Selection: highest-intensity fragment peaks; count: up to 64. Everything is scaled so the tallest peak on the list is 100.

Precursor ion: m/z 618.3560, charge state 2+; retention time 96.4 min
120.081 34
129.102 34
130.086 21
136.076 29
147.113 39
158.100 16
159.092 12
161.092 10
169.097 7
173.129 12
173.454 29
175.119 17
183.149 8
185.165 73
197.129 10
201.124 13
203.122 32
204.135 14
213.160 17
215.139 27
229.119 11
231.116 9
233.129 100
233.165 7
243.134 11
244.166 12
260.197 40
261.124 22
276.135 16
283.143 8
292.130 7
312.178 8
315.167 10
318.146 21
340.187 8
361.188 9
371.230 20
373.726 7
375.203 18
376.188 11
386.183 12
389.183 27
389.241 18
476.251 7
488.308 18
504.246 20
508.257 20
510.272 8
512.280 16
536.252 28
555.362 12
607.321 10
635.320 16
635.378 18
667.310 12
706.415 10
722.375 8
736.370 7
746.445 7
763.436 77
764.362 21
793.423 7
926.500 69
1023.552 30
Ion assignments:
147.113 y1 +K
260.197 y2 +I
389.241 y3 +E
488.308 y4 +V
635.378 y5 +F
706.415 y6 +A
763.436 y7 +G
926.500 y8 +Y
1023.552 y9 +P
512.280 y9 2+
213.160 b2 +VL
129.102 y1-H2O
130.086 y1-NH3
371.230 y3-H2O
185.165 a2
201.124 int(VE-CO)
215.139 int(EI-CO)
229.119 int(VE)
233.129 int(PY-CO)
243.134 int(EI)
261.124 int(PY)
276.135 int(GAF)
292.130 int(YGA)
318.146 int(PYG)
375.203 int(GAFV)
376.188 int(FVE)
389.183 int(PYGA)
536.252 int(PYGAF)
635.320 int(PYGAFV)
120.081 Imm-F
136.076 Imm-Y
Proposed sequence: VLPYGAFVEIK, 0.99
Mods: none | Formula: C61H94N12O15 | Calculated mass: 1234.6962 Da | Error: +1.0 ppm | Matched intensity: 69% | Bonds covered: 9 of 10

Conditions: Species sampled: Fusobacterium nucleatum subsp. nucleatum ATCC 23726. Sample details: strain: ATCC 23726; material: cells; genome: NZ_CP028109.1. Protein digestion was performed with trypsin. The spectra come from Orbitrap Fusion, and fragmentation was by HCD.